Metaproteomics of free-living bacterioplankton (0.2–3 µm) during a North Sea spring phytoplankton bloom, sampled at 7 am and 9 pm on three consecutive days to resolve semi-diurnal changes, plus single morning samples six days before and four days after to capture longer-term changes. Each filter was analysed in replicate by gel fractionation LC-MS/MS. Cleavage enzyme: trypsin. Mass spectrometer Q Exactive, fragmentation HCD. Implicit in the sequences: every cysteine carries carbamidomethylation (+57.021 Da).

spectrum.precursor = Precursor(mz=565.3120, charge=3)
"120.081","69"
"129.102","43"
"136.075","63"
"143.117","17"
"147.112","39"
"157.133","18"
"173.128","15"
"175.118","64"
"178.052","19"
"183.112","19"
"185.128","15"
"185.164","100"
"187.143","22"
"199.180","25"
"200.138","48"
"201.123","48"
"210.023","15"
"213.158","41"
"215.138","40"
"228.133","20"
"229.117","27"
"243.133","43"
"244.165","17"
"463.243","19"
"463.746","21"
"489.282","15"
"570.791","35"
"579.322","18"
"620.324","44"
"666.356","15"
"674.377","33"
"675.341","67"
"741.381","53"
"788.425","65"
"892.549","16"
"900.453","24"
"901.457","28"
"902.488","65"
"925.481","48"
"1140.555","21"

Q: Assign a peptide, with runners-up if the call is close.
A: LVLEVQSHIGENTVR
Confidence: 0.99
Other candidates: none

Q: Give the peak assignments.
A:
173.128  int. TV-CO
175.118  y1+
183.112  int. TV-H2O
185.164  a2+
200.138  int. VQ-CO
201.123  int. TV
213.158  b2+
215.138  int. LE-CO
228.133  int. VQ
229.117  int. EV
243.133  int. LE
463.243  y8++
463.746  y8++ M+1
489.282  y4+
570.791  y10++
620.324  y11++
675.341  y6+
741.381  y13++
788.425  y7+
925.481  y8+
1140.555  y10+

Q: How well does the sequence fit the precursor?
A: The calculated m/z is 565.3126, so the error is -1.0 ppm.

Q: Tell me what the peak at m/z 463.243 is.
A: The peak at m/z 463.243 belongs to y8++, i.e. the last 8 residues (HIGENTVR), charge 2+.